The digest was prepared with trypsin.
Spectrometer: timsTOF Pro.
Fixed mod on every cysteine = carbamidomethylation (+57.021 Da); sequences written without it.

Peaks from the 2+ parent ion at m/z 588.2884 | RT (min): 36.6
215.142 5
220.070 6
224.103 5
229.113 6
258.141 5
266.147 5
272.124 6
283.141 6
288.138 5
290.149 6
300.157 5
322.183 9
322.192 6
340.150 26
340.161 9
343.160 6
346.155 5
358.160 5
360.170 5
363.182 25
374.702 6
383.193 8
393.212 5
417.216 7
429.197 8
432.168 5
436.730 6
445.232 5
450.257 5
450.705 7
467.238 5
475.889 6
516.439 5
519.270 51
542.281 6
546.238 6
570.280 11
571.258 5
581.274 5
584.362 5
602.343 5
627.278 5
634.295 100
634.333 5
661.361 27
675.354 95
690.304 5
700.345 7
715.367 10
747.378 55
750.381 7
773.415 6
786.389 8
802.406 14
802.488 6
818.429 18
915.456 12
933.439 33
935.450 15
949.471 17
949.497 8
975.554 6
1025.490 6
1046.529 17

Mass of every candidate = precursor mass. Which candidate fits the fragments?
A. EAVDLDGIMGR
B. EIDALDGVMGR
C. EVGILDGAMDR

Candidate B, EIDALDGVMGR.

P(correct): 99%
Labelled peaks:
y_3 363.182
y_5 519.270
y_6 634.295
y_7 747.378
y_9 933.439
y_10 1046.529
b_3 358.160
b_4 429.197
b_5 542.281
y_3-17 346.155
b_3-18 340.150
a_2 215.142
int. DGV 272.124
int. GVM 288.138
int. IDA 300.157